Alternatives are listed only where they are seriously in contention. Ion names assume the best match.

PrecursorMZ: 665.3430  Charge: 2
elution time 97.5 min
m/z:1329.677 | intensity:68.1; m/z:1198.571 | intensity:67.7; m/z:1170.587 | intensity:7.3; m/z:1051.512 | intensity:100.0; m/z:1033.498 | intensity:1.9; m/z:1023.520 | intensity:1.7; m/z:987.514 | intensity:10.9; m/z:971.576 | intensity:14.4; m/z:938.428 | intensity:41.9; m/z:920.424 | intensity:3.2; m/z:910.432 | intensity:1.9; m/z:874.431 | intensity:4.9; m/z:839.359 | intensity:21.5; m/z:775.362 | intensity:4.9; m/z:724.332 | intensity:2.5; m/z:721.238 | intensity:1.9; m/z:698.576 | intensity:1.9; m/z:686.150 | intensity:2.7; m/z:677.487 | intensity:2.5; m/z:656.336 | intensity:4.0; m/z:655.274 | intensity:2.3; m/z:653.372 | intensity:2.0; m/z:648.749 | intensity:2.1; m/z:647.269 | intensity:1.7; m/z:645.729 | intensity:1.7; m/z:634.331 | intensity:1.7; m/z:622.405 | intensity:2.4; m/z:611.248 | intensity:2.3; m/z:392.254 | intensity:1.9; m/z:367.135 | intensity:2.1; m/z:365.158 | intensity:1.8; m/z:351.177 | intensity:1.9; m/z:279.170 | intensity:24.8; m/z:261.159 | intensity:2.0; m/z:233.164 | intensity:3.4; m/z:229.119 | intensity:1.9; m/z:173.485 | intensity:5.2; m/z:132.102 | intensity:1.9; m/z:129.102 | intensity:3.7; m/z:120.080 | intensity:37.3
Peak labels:
ion	m/z
y1	132.102
y2	279.170
y3	392.254
b5	611.248
b6	724.332
b7	839.359
b8	938.428
b9	1051.512
b10	1198.571
y2-H2O	261.159
b7-CH4SO	775.362
b8-CH4SO	874.431
b8-H2O	920.424
b9-CH4SO	987.514
b9-H2O	1033.498
a8	910.432
a9	1023.520
a10	1170.587
prec-H2O++	656.336
prec	1329.677
internal DL	229.119
F immonium	120.080
Peptide: KM[Oxidation]YGDLDVLFL
Certainty: 0.99
Not ruled out: none
Formula: C62H96N12O18S; Error: +2.1 ppm; Matched intensity: 88%; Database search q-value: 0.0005; From protein: Putative E3 ubiquitin-protein ligase UBR7 (UBR7, Q8N806); Precursor neutral mass: 1328.671 Da; Stretches of unproven order: K1-D5

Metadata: This one is from Homo sapiens. Recorded for this sample: run type: fraction series; strain: SK-N-MC expressing HLA-A*02:01; material: cells; health: Ewing sarcoma; treatment: untreated; extract: HLA class I peptides (bb7.2 immunoprecipitation); fraction: 9. Sample preparation did not include digestion with a protease. MS instrument: Orbitrap Fusion.